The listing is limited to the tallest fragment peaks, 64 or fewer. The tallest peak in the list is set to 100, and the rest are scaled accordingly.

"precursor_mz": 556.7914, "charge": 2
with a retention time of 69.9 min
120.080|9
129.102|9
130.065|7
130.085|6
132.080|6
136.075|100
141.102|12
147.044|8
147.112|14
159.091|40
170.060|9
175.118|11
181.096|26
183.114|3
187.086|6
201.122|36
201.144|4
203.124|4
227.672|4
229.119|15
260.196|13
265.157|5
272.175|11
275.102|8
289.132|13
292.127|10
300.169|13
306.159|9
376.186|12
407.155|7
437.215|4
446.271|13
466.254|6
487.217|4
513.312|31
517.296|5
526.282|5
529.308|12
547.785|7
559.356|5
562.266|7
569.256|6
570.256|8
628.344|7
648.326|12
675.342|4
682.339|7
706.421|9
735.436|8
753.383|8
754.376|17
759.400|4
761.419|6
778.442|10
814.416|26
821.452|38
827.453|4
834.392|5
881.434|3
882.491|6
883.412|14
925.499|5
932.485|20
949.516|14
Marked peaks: 147.112 = y1 +K, 260.196 = y2 +L, 446.271 = y3 +W, 559.356 = y4 +L, 706.421 = y5 +F, 821.452 = y6 +D, 949.516 = y7 +Q, 292.127 = b2 +YQ, 407.155 = b3 +D, 129.102 = y1-H2O, 130.085 = y1-NH3, 932.485 = y7-NH3, 466.254 = y7-H2O++, 275.102 = b2-NH3, 547.785 = p-H2O++, 272.175 = internal LW-CO, 300.169 = internal LW, 376.186 = internal DFL, 562.266 = internal DFLW, 120.080 = immonium F, 136.075 = immonium Y, 159.091 = immonium W
Possible sequences: {"YQDFLWLK": "99%"}
Molecular formula: C56H77N11O13
Theoretical neutral mass: 1111.5702 Da
Bond coverage: 7 of 7
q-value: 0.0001
Source protein: Sorting nexin-7 (SNX7, Q9UNH6)
Residues: 74-81
Organism: Homo sapiens
Observed mass: 1111.568 Da
Stretches of unproven order: none

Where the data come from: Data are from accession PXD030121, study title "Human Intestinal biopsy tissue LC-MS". The sample material stems from Homo sapiens. Conditions of this sample: material: colon biopsy tissue; clinical group: severe ulcerative colitis; treatment: none (no infliximab history). enzyme=trypsin. Acquisition: HCD on Orbitrap Exploris 480.